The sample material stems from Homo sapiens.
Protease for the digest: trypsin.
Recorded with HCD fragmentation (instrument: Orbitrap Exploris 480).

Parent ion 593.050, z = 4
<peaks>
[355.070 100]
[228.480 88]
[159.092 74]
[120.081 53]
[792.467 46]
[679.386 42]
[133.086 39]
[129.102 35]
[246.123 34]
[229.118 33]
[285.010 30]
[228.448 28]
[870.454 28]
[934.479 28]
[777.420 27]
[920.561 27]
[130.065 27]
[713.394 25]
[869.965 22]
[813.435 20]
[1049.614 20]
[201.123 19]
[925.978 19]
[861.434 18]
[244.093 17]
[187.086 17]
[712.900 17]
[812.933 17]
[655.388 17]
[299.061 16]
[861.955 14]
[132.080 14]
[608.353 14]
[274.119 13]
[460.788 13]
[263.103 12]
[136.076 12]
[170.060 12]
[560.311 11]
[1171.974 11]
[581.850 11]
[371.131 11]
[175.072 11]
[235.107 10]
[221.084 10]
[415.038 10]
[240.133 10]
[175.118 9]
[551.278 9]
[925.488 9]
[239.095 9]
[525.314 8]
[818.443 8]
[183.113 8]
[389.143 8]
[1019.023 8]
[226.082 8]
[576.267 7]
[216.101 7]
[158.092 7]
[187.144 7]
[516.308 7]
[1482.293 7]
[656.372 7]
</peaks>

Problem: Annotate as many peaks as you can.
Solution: y5 (608.353), y6 (679.386), y7 (792.467), y8 (920.561), y8 2+ (460.788), y9 (1049.614), y9 2+ (525.314), y10 2+ (581.850), y11 2+ (655.388), y12 2+ (712.900), y13 2+ (777.420), y14 2+ (812.933), y15 2+ (869.965), y16 2+ (934.479), b2 (229.118), y1-H2O (129.102), y9-H2O 2+ (516.308), y15-NH3 2+ (861.434), y16-H2O 2+ (925.488), y16-NH3 2+ (925.978), y17-NH3 2+ (1019.023), a2 (201.123), EN-H2O internal (226.082), DF-CO internal (235.107), EN internal (244.093), SW-CO internal (246.123), DF internal (263.103), SW internal (274.119), DSW internal (389.143), F immonium (120.081), W immonium (159.092), y14 2+ 13C (813.435)

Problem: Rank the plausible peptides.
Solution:
1) IDSWENAEDFLEKLAFRTGK, probability 0.99

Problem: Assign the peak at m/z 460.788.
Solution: At m/z 460.788: y8 2+, corresponding to the last 8 residues (KLAFRTGK), charge 2+.

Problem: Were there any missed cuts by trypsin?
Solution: 2 left uncut: after K13 and R17.

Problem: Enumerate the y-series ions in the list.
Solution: y5, y6, y7, y8, y9, y10, y11, y12, y13, y14, y15 and y16.